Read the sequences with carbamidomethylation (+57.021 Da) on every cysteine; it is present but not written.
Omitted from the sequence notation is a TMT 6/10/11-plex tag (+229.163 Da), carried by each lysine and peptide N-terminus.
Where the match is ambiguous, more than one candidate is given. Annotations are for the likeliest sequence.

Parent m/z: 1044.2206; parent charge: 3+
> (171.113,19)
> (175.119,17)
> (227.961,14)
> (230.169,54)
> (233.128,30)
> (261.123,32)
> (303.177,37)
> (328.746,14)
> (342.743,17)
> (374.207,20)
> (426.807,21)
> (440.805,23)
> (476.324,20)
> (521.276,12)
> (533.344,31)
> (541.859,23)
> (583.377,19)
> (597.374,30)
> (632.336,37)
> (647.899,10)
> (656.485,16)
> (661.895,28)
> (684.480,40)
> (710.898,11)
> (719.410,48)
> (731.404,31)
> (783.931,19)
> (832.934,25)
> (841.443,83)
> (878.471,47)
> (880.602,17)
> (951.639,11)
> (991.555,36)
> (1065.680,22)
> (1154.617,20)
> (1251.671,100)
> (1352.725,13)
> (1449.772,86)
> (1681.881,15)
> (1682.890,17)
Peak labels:
175.119: y(1) +R
303.177: y(2) +Q
632.336: y(5) +SLE
731.404: y(6) +V
878.471: y(7) +F
991.555: y(8) +L
1154.617: y(9) +Y
1251.671: y(10) +P
1352.725: y(11) +T
1449.772: y(12) +P
684.480: b(2) +PK
342.743: b(2)++
880.602: b(4) +PV
440.805: b(4)++
951.639: b(5) +A
476.324: b(5)++
1065.680: b(6) +N
533.344: b(6)++
597.374: b(7)++ +Q
661.895: b(8)++ +E
719.410: b(9)++ +D
783.931: b(10)++ +E
1681.881: b(11) +D
841.443: b(11)++
710.898: b(9)-NH3++
832.934: b(11)-NH3++
656.485: a(2)
171.113: internal VA
233.128: internal PY-CO
261.123: internal PY
374.207: internal PYL
521.276: internal PYLF
230.169: cleaved tag
1682.890: b(11) iso1
Ranked matches:
#1 PKPVANQEDEDPTPYLFVSLEQR, probability 99%
Intensity explained: 91% | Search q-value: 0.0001 | Observed mass: 3129.640 Da | Residues whose order the peaks leave open: P1-K2, P3-V4, S19-E21

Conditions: Sample origin: Drosophila melanogaster. Experimental condition: material: embryos; time: 18-24 h after egg laying; extract: anti-HA immunoprecipitation; mixed conditions: BRWD3-HA IP and Oregon-R control IP, 3 replicates each. Proteolysis was carried out with trypsin. How were the spectra acquired? On Orbitrap Fusion, using HCD.